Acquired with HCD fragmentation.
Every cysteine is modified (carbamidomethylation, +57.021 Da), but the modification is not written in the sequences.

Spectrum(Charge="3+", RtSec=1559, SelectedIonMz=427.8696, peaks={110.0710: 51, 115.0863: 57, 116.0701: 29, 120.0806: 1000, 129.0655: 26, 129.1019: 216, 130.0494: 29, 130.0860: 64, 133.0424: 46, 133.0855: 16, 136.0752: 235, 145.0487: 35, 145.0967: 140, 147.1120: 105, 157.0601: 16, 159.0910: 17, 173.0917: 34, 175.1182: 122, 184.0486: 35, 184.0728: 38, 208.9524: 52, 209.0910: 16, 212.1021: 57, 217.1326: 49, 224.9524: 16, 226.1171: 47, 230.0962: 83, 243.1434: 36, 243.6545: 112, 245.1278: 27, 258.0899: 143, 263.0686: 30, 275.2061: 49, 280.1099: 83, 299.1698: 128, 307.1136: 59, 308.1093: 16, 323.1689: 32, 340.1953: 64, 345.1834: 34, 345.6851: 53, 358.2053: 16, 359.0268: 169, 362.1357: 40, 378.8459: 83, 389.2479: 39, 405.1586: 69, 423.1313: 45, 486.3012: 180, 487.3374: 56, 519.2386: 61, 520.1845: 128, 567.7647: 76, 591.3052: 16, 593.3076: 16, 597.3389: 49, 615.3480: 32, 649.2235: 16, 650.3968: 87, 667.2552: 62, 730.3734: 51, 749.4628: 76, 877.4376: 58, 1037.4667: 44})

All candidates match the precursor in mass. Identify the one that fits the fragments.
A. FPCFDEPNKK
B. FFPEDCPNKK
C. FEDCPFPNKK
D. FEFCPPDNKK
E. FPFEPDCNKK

Candidate A, FPCFDEPNKK.

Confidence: very high
Identified fragments:
y1	147.1120
y2	275.2061
y3	389.2479
y4	486.3012
y4++	243.6545
y5	615.3480
y6	730.3734
y7	877.4376
y8	1037.4667
y8++	519.2386
y9++	567.7647
y9+++	378.8459
b2	245.1278
b3	405.1586
b5	667.2552
y1-H2O	129.1019
y1-NH3	130.0860
y5-H2O	597.3389
y5-H2O++	299.1698
a2	217.1326
int PN	212.1021
int PC-CO	230.0962
int NK	243.1434
int PC	258.0899
int PNK	340.1953
int CFD	423.1313
int PCFD	520.1845
int PCFDE	649.2235
imm F	120.0806
imm C(cam)	133.0424